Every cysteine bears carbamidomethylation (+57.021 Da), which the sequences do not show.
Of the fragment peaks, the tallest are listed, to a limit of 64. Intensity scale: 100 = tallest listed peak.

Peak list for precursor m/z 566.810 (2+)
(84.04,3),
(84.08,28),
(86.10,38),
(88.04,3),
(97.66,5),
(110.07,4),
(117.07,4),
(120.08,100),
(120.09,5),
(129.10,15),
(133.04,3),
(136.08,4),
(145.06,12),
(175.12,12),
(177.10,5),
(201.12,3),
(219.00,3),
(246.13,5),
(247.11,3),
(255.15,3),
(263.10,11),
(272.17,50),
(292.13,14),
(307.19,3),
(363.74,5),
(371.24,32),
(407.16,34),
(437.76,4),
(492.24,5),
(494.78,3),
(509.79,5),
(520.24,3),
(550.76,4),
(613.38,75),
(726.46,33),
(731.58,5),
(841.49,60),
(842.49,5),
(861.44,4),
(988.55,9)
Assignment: SGFDIK[GG]VPR (confidence 0.99)
Molecular formula: C50H81N15O15
Cleavages seen: 7 of 8
Residues the ladder does not order: S1-G2
Fragment annotation:
(84.04,3) "unknown",
(84.08,28) "unknown",
(86.10,38) "imm(L/I)",
(88.04,3) "imm(D)",
(97.66,5) "unknown",
(110.07,4) "unknown",
(117.07,4) "a2",
(120.08,100) "imm(F)",
(120.09,5) "unknown",
(129.10,15) "unknown",
(133.04,3) "unknown",
(136.08,4) "unknown",
(145.06,12) "b2",
(175.12,12) "y1",
(177.10,5) "unknown",
(201.12,3) "unknown",
(219.00,3) "unknown",
(246.13,5) "unknown",
(247.11,3) "unknown",
(255.15,3) "y2-NH3",
(263.10,11) "FD internal",
(272.17,50) "y2",
(292.13,14) "b3",
(307.19,3) "y4^2",
(363.74,5) "y5^2",
(371.24,32) "y3",
(407.16,34) "b4",
(437.76,4) "unknown",
(492.24,5) "a5",
(494.78,3) "y7^2",
(509.79,5) "unknown",
(520.24,3) "b5",
(550.76,4) "unknown",
(613.38,75) "y4",
(726.46,33) "y5",
(731.58,5) "unknown",
(841.49,60) "y6",
(842.49,5) "unknown",
(861.44,4) "b7",
(988.55,9) "unknown"

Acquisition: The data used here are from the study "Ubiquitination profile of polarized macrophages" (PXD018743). The sample under study is from Mus musculus. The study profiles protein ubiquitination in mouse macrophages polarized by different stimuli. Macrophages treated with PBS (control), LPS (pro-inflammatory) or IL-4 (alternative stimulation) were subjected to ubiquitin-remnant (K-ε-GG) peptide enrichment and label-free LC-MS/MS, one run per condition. Experimental condition: material: macrophages; treatment: lipopolysaccharide; extract: K-ε-GG ubiquitin remnant peptide enrichment. Proteolysis: trypsin. Spectra were acquired by HCD fragmentation; the instrument was Q Exactive.